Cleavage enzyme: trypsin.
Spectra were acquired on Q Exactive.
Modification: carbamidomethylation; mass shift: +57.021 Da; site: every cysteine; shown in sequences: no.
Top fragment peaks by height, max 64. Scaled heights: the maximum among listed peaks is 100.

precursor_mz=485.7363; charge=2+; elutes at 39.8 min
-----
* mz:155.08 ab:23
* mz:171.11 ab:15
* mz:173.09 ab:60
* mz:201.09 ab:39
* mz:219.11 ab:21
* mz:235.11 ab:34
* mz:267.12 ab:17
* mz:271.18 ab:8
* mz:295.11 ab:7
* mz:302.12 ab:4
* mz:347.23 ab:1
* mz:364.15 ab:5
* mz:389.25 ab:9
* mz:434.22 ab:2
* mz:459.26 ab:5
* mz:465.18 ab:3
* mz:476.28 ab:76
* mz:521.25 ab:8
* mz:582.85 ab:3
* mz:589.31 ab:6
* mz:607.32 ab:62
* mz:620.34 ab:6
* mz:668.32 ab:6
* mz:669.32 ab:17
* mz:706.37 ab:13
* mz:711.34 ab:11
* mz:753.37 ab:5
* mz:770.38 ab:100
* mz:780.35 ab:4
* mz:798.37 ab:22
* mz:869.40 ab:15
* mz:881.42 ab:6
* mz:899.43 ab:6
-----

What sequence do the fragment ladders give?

The neutral mass is 969.458 Da for the 2+ precursor at m/z 485.7363.

Series: y; read from: C-terminus; start: water plus a proton (19.018):
y? 389.25: +370.23 = residues not identified by this step
y? 476.28: +87.03 = S
y? 607.32: +131.04 = M
y? 770.38: +163.06 = Y
y? 899.43: +129.05 = E
From the end of the y ladder to the whole peptide (MH+): 71.04 = A

Here is the b series, read from the N-terminus and starting from a proton (1.007):
b2 201.09: +200.08 = a gap (could be A + E, in either order)
b3 364.15: +163.06 = Y

Sequence with mass gaps: AEYMS[gap 370.23].

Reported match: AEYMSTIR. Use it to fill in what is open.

- TIR: calculated 370.233, observed 370.23
The whole peptide comes to 969.459 Da, against 969.458 measured.

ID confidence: 0.99
Explained peaks: {"173.09": "a2", "201.09": "b2", "267.12": "YM-CO internal", "271.18": "y2-NH3", "295.11": "YM internal", "364.15": "b3", "389.25": "y3", "459.26": "y4-NH3", "476.28": "y4", "589.31": "y5-H2O", "607.32": "y5", "770.38": "y6", "881.42": "y7-H2O", "899.43": "y7"}